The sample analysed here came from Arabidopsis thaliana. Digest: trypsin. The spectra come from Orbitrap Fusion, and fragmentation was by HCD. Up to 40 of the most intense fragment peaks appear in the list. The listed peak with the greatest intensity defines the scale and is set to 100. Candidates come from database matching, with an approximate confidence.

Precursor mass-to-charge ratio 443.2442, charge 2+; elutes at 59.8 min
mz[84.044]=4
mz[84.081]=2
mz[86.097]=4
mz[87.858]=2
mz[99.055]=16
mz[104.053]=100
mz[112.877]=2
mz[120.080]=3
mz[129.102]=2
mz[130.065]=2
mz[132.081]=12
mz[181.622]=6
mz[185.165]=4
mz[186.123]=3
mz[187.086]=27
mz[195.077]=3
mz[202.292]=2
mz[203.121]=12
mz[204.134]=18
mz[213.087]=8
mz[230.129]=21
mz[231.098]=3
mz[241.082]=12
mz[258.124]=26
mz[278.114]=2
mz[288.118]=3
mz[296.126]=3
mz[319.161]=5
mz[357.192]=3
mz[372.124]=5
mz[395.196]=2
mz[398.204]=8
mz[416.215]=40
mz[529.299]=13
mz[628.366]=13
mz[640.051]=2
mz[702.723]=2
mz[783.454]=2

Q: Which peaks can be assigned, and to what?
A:
204.134	y_2 +GK
319.161	y_3 +D
416.215	y_4 +P
529.299	y_5 +L
628.366	y_6 +V
258.124	b_2 +AW
357.192	b_3 +V
129.102	y_1-H2O
186.123	y_2-H2O
398.204	y_4-H2O
230.129	a_2
84.081	immonium K-NH3
86.097	immonium L/I

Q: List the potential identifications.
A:
1) AWVLPDGK | 99%